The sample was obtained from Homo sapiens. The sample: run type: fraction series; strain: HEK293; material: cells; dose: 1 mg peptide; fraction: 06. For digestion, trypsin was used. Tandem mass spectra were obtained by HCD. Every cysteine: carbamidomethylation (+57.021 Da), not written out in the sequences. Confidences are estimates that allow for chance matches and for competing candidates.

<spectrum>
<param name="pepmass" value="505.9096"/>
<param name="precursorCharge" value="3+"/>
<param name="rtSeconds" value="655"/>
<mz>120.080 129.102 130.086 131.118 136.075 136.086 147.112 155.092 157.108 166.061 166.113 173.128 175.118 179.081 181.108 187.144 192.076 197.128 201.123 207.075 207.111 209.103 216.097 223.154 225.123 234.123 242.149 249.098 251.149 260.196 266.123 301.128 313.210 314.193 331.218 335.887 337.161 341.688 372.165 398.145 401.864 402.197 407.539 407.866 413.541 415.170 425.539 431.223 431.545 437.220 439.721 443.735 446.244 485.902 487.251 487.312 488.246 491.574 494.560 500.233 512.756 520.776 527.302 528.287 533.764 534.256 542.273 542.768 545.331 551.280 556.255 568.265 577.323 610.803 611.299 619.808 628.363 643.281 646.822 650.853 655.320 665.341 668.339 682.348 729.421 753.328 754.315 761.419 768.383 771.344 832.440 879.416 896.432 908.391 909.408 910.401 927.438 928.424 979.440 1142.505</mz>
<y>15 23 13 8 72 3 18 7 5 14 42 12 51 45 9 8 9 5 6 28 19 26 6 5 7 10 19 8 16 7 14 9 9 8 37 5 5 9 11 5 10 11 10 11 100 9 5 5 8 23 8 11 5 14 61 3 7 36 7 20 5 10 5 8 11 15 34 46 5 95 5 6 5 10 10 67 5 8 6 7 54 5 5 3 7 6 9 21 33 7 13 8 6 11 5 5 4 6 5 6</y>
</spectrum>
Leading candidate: (+43.01)-YAHQSGFHVDRR (0.99)
Modifications: carbamylation on the N-terminus
Elemental formula: C65H94N24O19
Theoretical neutral mass: 1514.7127 Da
Explained intensity: 60%
Bonds covered: 9 of 11
From protein: Isoleucine--tRNA ligase, cytoplasmic (IARS1, P41252)
Taxon: Homo sapiens
Order taken from the database: G6-F7, H8-V9
Fragment annotation: [(120.080, "immonium F"), (136.075, "immonium Y"), (157.108, "y1-H2O"), (166.113, "y2(2+)"), (175.118, "y1"), (179.081, "a1"), (181.108, "int AH-CO"), (207.075, "b1"), (209.103, "int AH"), (216.097, "int QS"), (266.123, "int HQ"), (313.210, "y2-H2O"), (314.193, "y2-NH3"), (331.218, "y2"), (337.161, "int AHQ"), (341.688, "y5(2+)"), (413.541, "y10(3+)"), (415.170, "b3"), (437.220, "y11(3+)"), (443.735, "y7(2+)"), (446.244, "y3"), (487.251, "y8(2+)"), (500.233, "precursor-NH3(3+)"), (527.302, "y4-H2O"), (528.287, "y4-NH3"), (542.273, "y9-H2O(2+)"), (542.768, "y9-NH3(2+)"), (551.280, "y9(2+)"), (610.803, "y10-H2O(2+)"), (611.299, "y10-NH3(2+)"), (619.808, "y10(2+)"), (646.822, "y11-NH3(2+)"), (655.320, "y11(2+)"), (665.341, "y5-NH3")]